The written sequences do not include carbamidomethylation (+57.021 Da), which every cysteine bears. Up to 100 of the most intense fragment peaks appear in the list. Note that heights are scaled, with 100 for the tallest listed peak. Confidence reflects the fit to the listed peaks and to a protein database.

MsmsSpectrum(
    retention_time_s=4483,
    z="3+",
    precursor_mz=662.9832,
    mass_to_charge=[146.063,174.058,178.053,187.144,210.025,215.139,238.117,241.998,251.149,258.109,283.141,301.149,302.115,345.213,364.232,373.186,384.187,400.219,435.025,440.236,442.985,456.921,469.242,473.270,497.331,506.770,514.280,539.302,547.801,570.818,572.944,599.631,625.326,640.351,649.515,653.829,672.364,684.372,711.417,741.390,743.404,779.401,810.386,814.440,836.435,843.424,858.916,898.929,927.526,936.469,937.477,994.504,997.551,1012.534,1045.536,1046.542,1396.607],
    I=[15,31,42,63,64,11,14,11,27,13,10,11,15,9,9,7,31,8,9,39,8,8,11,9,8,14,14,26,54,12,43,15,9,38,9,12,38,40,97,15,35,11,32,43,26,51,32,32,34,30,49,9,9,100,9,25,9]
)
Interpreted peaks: 146.063 a1; 174.058 b1; 302.115 b2; 373.186 int(PFQ); 440.236 y4; 506.770 y9++; 539.302 y5; 570.818 y10++; 640.351 y6; 843.424 y15++; 898.929 y16-NH3++; 1012.534 y9
Putative IDs:
* [Acetyl]-MQEDDSVKPFQTVGAHR (0.90)
Error: +0.6 ppm; Share of listed intensity explained: 26%; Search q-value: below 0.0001; From protein: Nucleoporin SEH1 (npp-18, O45933); Species: Caenorhabditis elegans; Neutral mass: 1985.928 Da
Likely also present: ATQVLAGVEVSPR [z=2] - 301.149 b3; 400.219 b4; 743.404 y7; 814.440 y8; 927.526 y9

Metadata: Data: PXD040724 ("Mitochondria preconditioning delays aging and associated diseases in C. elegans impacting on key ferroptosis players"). Origin (species): Caenorhabditis elegans. About 4000 worms per sample lysed with a TissueLyser II, in-solution tryptic digestion, micro-SPE clean-up, LC-MS/MS on a Q Exactive. The protein sample was treated with trypsin for digestion. MS used: Q Exactive.